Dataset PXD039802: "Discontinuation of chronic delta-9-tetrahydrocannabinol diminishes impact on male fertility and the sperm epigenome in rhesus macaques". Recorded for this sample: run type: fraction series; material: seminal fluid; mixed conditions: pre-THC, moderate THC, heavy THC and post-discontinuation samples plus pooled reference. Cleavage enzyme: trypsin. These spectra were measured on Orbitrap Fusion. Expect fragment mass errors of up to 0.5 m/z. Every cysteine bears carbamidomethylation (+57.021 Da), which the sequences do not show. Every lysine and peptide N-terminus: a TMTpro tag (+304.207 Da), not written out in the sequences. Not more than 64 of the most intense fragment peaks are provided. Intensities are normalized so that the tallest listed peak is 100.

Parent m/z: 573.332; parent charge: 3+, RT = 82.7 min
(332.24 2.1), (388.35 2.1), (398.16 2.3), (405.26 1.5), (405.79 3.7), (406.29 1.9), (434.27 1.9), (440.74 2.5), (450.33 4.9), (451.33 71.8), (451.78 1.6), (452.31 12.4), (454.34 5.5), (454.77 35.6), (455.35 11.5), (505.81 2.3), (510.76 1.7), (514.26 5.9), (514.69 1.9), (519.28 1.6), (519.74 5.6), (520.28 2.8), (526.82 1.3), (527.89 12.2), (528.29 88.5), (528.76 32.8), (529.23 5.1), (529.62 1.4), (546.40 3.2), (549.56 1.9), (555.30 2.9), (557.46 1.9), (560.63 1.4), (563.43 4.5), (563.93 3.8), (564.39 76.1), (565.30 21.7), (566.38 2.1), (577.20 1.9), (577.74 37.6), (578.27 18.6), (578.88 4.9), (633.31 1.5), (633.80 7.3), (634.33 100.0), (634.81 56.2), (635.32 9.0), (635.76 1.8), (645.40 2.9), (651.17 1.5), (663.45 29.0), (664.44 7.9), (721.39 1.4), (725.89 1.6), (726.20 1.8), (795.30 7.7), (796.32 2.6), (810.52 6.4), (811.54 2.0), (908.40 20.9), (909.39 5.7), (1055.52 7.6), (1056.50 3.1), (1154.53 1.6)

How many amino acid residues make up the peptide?
9 amino acid residues.

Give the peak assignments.
451.33 [y1], 564.39 [y2], 663.45 [y3], 332.24 [y3 2+], 810.52 [y4], 405.79 [y4 2+], 795.30 [b4], 398.16 [b4 2+], 908.40 [b5], 454.77 [b5 2+], 1055.52 [b6], 528.29 [b6 2+], 1154.53 [b7], 577.74 [b7 2+], 634.33 [b8 2+], 546.40 [y2-H2O], 645.40 [y3-H2O], 565.30 [y2 isotope], 664.44 [y3 isotope], 796.32 [b4 isotope], 811.54 [y4 isotope], 909.39 [b5 isotope], 1056.50 [b6 isotope]

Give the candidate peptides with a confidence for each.
ESCNLFVLK [0.99]

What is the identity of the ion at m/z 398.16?
Peak m/z 398.16 -> b4 2+: the first 4 residues (ESCN), charge 2+.

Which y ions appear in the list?
y1, y2, y3 and y4.